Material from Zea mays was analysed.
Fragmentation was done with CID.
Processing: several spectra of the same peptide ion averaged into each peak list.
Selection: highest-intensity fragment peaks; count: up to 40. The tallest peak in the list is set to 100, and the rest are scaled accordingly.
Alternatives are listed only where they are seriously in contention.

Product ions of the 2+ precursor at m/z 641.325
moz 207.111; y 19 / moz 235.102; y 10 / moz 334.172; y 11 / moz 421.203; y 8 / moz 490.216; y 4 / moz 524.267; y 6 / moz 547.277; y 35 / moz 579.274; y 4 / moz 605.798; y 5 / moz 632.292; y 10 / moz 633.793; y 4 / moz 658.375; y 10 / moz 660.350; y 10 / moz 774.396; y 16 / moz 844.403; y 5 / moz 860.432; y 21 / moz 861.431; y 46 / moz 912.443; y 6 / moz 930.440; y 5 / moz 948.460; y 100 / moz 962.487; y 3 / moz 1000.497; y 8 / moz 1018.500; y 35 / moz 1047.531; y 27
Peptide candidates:
  AYVSSNLSLGDR (almost certain)
Mods: none; Elemental formula: C54H88N16O20; Matched intensity: 71%
Assigned peaks:
m/z 547.277: y(5)
m/z 774.396: y(7)
m/z 861.431: y(8)
m/z 948.460: y(9)
m/z 1047.531: y(10)
m/z 524.267: y(10)(2+)
m/z 605.798: y(11)(2+)
m/z 235.102: b(2)
m/z 334.172: b(3)
m/z 421.203: b(4)
m/z 844.403: y(8)-NH3
m/z 207.111: a(2)